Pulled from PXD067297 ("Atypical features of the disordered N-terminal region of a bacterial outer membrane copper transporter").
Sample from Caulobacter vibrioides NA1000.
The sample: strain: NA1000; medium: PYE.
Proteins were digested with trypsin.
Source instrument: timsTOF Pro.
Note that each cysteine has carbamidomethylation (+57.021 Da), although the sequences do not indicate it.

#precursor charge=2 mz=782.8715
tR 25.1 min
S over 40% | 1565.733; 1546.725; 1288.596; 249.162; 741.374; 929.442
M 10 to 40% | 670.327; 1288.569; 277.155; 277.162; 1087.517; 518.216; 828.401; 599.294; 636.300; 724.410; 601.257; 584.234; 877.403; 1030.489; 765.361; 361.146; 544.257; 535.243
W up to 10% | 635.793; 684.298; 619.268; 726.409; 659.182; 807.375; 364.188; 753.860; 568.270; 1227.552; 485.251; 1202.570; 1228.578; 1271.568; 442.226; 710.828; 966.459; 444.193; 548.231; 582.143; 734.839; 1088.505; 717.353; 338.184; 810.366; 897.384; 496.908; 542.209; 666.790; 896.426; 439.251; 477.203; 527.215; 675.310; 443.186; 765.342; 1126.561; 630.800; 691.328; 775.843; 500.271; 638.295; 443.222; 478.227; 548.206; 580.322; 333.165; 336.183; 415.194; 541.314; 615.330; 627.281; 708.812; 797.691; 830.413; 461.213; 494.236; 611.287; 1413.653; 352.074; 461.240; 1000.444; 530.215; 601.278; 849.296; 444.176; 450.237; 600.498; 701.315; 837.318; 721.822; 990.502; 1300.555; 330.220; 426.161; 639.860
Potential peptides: {"YISNGTTSAANFYR": "high"}
Elemental formula: C69H101N19O23
Monoisotopic mass: 1563.7318 Da
Matched intensity: 43%
Backbone bonds with an ion: 11 of 13
Organism: Caulobacter vibrioides
Measured neutral mass: 1563.728 Da
Residues the ladder does not order: Y1-I2, Y13-R14
Matched peaks:
1288.596,y12+
249.162,a2+
741.374,y6+
929.442,y8+
670.327,y5+
277.155,b2+
1087.517,y10+
518.216,b5-NH3+
828.401,y7+
599.294,y4+
636.300,b6+
877.403,b9-H2O+
1030.489,y9+
544.257,y10++
535.243,b5+
635.793,y12-H2O++
619.268,b6-NH3+
364.188,b3+
1227.552,b12+
485.251,y3+
1271.568,y12-NH3+
966.459,b10+
338.184,y2+
478.227,b4+
601.278,y11++
450.237,a4+